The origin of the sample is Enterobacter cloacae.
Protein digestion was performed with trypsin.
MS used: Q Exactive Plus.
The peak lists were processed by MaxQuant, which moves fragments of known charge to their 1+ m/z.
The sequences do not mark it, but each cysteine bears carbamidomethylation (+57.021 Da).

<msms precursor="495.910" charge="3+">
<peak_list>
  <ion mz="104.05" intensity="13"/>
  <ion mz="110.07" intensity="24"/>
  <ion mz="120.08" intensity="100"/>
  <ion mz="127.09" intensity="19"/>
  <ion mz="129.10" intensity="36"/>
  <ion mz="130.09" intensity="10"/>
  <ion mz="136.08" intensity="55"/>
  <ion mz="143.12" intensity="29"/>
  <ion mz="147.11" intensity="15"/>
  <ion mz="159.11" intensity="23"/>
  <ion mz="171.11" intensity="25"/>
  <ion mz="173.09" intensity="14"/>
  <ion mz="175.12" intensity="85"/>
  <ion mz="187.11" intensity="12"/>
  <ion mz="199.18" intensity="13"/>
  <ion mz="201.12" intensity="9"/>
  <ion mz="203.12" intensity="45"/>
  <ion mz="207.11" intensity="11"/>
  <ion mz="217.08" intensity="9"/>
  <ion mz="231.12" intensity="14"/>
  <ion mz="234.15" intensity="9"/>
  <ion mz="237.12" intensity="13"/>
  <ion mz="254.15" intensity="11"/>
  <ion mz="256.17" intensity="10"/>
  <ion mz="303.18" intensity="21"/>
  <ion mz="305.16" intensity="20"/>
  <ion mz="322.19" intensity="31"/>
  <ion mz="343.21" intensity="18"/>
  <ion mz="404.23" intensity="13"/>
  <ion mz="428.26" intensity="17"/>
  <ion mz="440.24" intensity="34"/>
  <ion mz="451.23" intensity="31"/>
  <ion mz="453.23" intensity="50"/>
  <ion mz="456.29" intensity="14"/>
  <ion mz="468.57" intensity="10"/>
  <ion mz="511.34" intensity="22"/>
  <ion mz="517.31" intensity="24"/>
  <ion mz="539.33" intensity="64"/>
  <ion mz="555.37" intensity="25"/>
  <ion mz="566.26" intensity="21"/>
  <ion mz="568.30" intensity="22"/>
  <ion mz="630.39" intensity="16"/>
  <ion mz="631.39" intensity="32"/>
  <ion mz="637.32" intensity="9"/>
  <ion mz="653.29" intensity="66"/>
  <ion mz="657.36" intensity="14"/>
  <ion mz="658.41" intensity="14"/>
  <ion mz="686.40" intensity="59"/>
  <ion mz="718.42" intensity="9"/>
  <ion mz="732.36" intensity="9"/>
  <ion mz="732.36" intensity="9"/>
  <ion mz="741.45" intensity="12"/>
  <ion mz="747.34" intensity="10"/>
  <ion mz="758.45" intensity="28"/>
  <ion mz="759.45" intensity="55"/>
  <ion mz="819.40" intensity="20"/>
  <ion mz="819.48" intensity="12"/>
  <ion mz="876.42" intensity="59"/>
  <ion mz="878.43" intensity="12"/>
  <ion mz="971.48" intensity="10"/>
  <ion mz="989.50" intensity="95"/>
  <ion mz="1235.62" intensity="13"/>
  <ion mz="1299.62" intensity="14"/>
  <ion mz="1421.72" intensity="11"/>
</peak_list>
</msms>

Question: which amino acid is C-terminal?
Arginine, written R.

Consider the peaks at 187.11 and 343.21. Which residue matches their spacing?
The difference is 156.10, which corresponds to arginine (R), residue mass 156.10.

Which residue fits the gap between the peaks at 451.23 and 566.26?
The gap is 115.03, which matches aspartate (D), residue mass 115.03.

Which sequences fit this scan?
1) SVRPVFM[+15.9949]SDEFR | almost certain, 99%

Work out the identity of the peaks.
[(104.05, "imm(M)"), (120.08, "imm(F)"), (159.11, "a2+"), (175.12, "y1+"), (187.11, "b2+"), (305.16, "y2-NH3+"), (322.19, "y2+"), (343.21, "b3+"), (451.23, "y3+"), (511.34, "a5+"), (539.33, "b5+"), (566.26, "y4+"), (653.29, "y5+"), (686.40, "b6+"), (1235.62, "y10-CH4SO+"), (1299.62, "y10+")]

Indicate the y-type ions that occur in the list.
y1, y2, y3, y4, y5 and y10.

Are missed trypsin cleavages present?
No missed sites.

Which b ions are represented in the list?
b2, b3, b5 and b6.